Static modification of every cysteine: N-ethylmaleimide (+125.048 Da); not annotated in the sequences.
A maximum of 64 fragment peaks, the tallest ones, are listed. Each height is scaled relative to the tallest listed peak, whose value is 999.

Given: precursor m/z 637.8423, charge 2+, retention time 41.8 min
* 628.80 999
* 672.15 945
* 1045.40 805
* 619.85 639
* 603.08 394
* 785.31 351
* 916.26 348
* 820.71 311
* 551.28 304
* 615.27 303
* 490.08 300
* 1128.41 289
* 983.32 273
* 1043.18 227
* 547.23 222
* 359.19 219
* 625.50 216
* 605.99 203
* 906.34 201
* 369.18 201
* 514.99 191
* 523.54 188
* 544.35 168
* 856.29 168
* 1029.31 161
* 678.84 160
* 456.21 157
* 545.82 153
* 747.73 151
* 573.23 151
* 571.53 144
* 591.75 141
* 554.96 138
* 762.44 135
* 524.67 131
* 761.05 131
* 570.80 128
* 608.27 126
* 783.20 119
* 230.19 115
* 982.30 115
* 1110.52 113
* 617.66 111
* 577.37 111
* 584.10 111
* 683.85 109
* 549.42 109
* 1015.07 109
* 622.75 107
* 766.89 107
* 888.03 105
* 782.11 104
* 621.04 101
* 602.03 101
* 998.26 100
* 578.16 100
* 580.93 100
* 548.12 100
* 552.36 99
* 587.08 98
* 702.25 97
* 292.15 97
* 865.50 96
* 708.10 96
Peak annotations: 615.27 is y5 | 672.15 is y6 | 785.31 is y7 | 916.26 is y8 | 1045.40 is y9 | 490.08 is b4 | 603.08 is b5 | 1128.41 is b10 | 998.26 is b9-NH3 | 628.80 is precursor-H2O^2
Matches:
1) TQEMIGNQILK (secure, 99%)
Mods: none | Precursor error: +0.0 ppm | Share of listed intensity explained: 37% | Backbone bonds with an ion: 6 of 10 | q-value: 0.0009 | Observed mass: 1273.670 Da

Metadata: The protease here was trypsin. The peptide ions were fragmented by CID; the mass spectrometer was Orbitrap Fusion Lumos. The fragment scans are low resolution (about ±0.5 m/z).